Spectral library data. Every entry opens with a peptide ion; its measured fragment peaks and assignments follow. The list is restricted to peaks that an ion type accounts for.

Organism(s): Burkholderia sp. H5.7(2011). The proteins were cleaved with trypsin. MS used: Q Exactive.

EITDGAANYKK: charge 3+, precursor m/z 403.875
84.045	44	imm. E-H2O
84.081	58	imm. K-NH3
86.097	100	imm. L/I
102.056	17	a1
129.103	75	y1-H2O
130.087	30	y1-NH3
136.076	24	imm. Y
147.113	40	y1
200.103	4	int(GAA)
215.139	79	a2
225.123	14	b2-H2O
244.092	13	int(DGA)
256.093	5	int(TDG-H2O)
257.197	3	y2-H2O
274.103	20	int(TDG)
275.208	18	y2
312.180	14	y5++
326.172	16	b3-H2O
345.141	3	int(TDGA)
347.697	12	y6++
376.209	45	y7++
424.717	8	y8-H2O++
433.722	36	y8++
438.274	19	y3
475.242	10	y9-H2O++
484.246	16	y9++
535.286	10	y4-NH3
552.315	32	y4
606.327	17	y5-NH3
623.353	54	y5
694.393	19	y6
734.386	3	y7-NH3
751.410	68	y7
848.432	3	y8-H2O
866.437	19	y8
ID confidence: very high, 99%

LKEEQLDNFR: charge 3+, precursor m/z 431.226
101.071	12	imm. Q
102.055	16	imm. E
120.081	25	imm. F
158.092	7	y1-NH3
175.119	31	y1
229.119	5	int(LD)
230.077	5	int(DN)
234.124	4	int(NF-CO)
240.098	4	int(EQ-H2O)
240.134	5	int(KE-H2O)
241.081	8	int(EE-H2O)
242.187	10	b2
258.109	5	int(EQ)
258.145	4	int(KE)
259.092	2	int(EE)
262.119	2	int(NF)
305.160	8	y2-NH3
314.671	2	b5++
322.186	21	y2
353.220	7	b3-H2O
371.231	9	b3
419.201	12	y3-NH3
436.230	68	y3
482.261	13	b4-H2O
500.275	2	b4
515.244	6	int(KEEQ)
533.247	6	y4-H2O
534.229	12	y4-NH3
551.257	100	y4
581.278	10	y9-NH3++
589.793	9	y9++
610.320	6	b5-H2O
611.302	8	b5-NH3
628.328	14	b5
647.314	2	y5-NH3
664.340	33	y5
775.370	7	y6-NH3
792.399	2	y6
921.447	5	y7
1050.487	5	y8
ID confidence: very high, 99%

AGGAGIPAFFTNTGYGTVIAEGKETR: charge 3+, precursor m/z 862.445
186.088	10	b3
229.130	6	a4
242.151	3	int(AGI)
243.108	11	int(GGAG)
257.125	8	b4
276.167	10	y2
284.198	2	int(VIA)
286.151	22	a5
295.146	2	int(FF)
296.136	3	b5-H2O
314.146	58	b5
316.166	21	int(PAF)
399.236	91	a6
405.210	6	y3
409.223	12	b6-H2O
427.232	25	b6
463.234	8	int(PAFF)
564.281	3	int(PAFFT)
590.328	18	y5
678.326	5	int(PAFFTN)
719.368	13	y6
741.389	2	y14++
790.406	27	y7
798.402	5	y15++
840.427	3	y16-NH3++
848.933	13	y16++
885.475	2	y8-H2O
903.489	20	y8
922.466	10	y17++
987.477	2	y18-NH3++
996.000	17	y18++
1002.559	11	y9
1031.514	9	y19++
1071.040	14	y20-H2O++
1071.536	26	y20-NH3++
1080.046	100	y20++
1103.595	9	y10
1160.636	30	y11
1323.700	14	y12
1380.712	30	y13
1463.750	3	y14-H2O
1481.748	17	y14
1595.819	12	y15
1696.843	13	y16
1843.929	3	y17
ID confidence: very high, 99%

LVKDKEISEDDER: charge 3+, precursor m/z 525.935
175.119	24	y1
185.165	100	a2
189.087	2	int(SE-CO)
213.160	18	b2
217.082	5	int(SE)
228.172	5	int(VK)
244.129	12	int(KD)
286.151	2	y2-H2O
304.162	88	y2
355.163	6	int(DKE-H2O)
357.214	6	b6++
372.225	7	int(KDK)
373.172	5	int(DKE)
413.757	3	b7++
419.190	14	y3
455.216	6	y11+++
456.284	3	b4
458.263	6	int(KEIS)
471.291	2	int(VKDK)
486.256	5	int(DKEI)
488.241	2	y12+++
488.573	2	y12+++ iso1
501.268	9	int(KDKE)
534.216	26	y4
560.760	9	y9++
618.274	15	y10++
663.259	21	y5
673.310	9	y11-H2O++
673.816	12	y11-H2O++ iso1
682.322	79	y11++
695.411	8	b6-H2O
713.417	13	b6
731.856	23	y12++
750.291	90	y6
863.378	30	y7
974.403	5	y8-H2O
992.423	23	y8
1120.514	9	y9
1235.548	15	y10
ID confidence: very high, 99%